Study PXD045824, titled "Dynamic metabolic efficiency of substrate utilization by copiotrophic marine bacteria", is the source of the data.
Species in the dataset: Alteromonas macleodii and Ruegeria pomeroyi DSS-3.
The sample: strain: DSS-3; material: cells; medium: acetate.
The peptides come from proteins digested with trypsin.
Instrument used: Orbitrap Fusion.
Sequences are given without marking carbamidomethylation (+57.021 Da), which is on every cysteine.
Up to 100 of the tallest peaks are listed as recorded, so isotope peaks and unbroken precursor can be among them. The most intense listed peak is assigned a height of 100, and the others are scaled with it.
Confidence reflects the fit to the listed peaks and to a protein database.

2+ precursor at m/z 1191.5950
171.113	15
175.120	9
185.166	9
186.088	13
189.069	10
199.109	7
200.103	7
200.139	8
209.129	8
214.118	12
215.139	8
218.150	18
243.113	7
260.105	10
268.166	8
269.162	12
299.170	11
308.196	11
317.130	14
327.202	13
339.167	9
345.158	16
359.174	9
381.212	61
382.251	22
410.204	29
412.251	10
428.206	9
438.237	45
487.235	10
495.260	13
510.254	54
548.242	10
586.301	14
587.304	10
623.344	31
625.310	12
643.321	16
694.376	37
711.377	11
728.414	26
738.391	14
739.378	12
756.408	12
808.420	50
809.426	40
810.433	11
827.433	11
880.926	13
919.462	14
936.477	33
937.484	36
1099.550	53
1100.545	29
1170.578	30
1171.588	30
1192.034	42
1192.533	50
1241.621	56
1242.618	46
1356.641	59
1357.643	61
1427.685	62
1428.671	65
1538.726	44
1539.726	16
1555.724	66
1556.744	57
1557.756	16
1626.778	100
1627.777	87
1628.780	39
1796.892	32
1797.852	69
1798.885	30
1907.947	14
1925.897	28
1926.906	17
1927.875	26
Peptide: LGVGMQGLAQADAAYQNALEYAK [secure]
Mods: none | Formula: C104H164N28O34S | Calculated mass: 2381.1685 Da | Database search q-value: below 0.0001 | Protein match: 3-methylmercaptopropionyl-CoA dehydrogenase (SPO2915, Q5LPD3) | Organism: Ruegeria pomeroyi
Ion assignments: {"1626.778": "y_15+", "1627.777": "y_15+ isotope", "1555.724": "y_14+", "1427.685": "y_13+", "381.212": "y_3+", "1357.643": "y_12+ isotope", "1356.641": "y_12+", "1241.621": "y_11+", "510.254": "y_4+", "1099.550": "y_9+", "808.420": "y_7+", "1242.618": "y_11+ isotope", "1538.726": "y_14-NH3+", "809.426": "y_7+ isotope", "1628.780": "y_15+ 2nd isotope", "694.376": "y_6+", "937.484": "b_10-H2O+", "936.477": "y_8+", "1796.892": "y_17+", "623.344": "y_5+", "1170.578": "y_10+", "1171.588": "y_10+ isotope", "1100.545": "y_9+ isotope", "728.414": "a_8+", "218.150": "y_2+", "643.321": "b_7+", "1539.726": "y_14-NH3+ isotope", "345.158": "int GVGM", "171.113": "b_2+", "919.462": "y_8-NH3+", "738.391": "b_8-H2O+", "317.130": "int GMQ", "586.301": "b_6+", "327.202": "b_4+", "186.088": "int QG", "214.118": "int GVG", "756.408": "b_8+", "739.378": "b_8-NH3+", "625.310": "b_7-H2O+", "299.170": "int QGL", "827.433": "b_9+", "810.433": "y_7+ 2nd isotope", "260.105": "int MQ", "189.069": "int GM", "587.304": "b_6+ isotope", "200.139": "y_2-H2O+", "200.103": "int AQ"}